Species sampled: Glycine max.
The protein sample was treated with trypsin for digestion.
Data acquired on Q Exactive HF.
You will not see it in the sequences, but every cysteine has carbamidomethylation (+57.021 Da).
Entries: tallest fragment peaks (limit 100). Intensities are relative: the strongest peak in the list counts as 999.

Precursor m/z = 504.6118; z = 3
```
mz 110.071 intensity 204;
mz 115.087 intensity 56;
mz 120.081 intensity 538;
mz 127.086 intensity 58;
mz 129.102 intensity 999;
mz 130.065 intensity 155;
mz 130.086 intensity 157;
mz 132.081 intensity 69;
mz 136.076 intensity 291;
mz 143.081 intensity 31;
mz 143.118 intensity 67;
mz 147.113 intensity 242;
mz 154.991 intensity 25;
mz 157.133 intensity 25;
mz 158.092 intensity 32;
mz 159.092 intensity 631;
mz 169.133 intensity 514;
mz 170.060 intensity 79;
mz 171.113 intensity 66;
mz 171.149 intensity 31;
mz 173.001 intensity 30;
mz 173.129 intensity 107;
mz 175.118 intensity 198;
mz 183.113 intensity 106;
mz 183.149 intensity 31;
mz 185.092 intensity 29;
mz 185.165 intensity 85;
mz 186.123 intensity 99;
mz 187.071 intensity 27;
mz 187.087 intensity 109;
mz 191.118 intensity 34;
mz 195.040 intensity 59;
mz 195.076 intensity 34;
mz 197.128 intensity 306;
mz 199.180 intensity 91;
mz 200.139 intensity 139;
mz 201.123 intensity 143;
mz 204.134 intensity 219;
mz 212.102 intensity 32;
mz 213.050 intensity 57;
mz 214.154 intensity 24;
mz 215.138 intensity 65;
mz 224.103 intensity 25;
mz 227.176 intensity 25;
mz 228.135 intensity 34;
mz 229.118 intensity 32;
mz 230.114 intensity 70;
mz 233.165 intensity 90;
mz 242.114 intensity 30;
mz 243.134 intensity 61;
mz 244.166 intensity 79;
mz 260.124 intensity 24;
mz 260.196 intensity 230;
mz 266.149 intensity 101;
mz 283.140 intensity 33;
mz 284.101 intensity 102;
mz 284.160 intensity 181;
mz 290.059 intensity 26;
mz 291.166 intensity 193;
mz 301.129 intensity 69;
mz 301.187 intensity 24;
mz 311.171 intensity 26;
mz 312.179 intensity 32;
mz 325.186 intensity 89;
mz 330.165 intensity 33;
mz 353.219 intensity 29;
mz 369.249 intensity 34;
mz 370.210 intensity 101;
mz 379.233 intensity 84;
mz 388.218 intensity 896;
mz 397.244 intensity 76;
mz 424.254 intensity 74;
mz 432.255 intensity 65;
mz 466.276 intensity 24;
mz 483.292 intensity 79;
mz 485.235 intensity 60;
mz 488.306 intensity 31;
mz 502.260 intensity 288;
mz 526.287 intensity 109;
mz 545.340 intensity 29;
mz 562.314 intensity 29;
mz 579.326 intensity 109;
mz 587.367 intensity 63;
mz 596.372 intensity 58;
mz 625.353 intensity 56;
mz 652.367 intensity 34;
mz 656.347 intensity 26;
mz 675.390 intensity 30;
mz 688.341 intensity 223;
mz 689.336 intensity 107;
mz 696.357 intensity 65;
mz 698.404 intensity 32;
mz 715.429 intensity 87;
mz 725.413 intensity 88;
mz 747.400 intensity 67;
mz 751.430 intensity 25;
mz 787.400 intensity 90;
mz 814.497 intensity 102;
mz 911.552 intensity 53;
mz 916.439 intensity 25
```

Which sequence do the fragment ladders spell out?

From precursor m/z 504.6118 and charge 3+, the neutral mass comes to 1510.814 Da.

The y-ion series, read from the C-terminus, with a start of 19.018 (water plus a proton):
y1 147.113: +128.095 = K
y2 204.134: +57.021 = G
y3 291.166: +87.032 = S
y4 388.218: +97.052 = P
y5 502.260: +114.042 = N
y6 688.341: +186.081 = W
y7 787.400: +99.059 = V
y8 916.439: +129.039 = E
Step from the final y ion to the whole peptide (MH+): 595.38 = a gap of unknown composition

Here is the b series, read from the N-terminus and starting from a proton (1.007):
b2 200.139: +199.132 = perhaps A + K (order unknown)
b? 483.292: +283.153 = a gap of unknown composition
b? 596.372: +113.080 = L/I
b? 725.413: +129.041 = E

These steps get as far as [199.132][283.153]LEVWNPSGK, leaving the gaps open. Read L as L or I.

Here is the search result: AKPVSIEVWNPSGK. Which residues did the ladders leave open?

- AK: calculated 199.132, observed 199.132
- PVS: calculated 283.153, observed 283.153
Its calculated mass is 1510.814 Da, and the precursor gives 1510.814.

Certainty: high, 99%
Explained peaks: 129.102 -> y1-H2O, 130.086 -> y1-NH3, 147.113 -> y1, 159.092 -> imm. W, 183.113 -> b2-NH3, 186.123 -> y2-H2O, 200.139 -> b2, 204.134 -> y2, 224.103 -> internal PSG-H2O, 242.114 -> internal PSG, 266.149 -> internal PVS-H2O, 284.160 -> internal PVS, 291.166 -> y3, 330.165 -> internal SIE, 370.210 -> y4-H2O, 379.233 -> b4-NH3, 388.218 -> y4, 397.244 -> internal PVSI, 483.292 -> b5, 485.235 -> y5-NH3, 502.260 -> y5, 526.287 -> internal PVSIE, 596.372 -> b6, 625.353 -> internal PVSIEV, 688.341 -> y6, 725.413 -> b7, 787.400 -> y7, 916.439 -> y8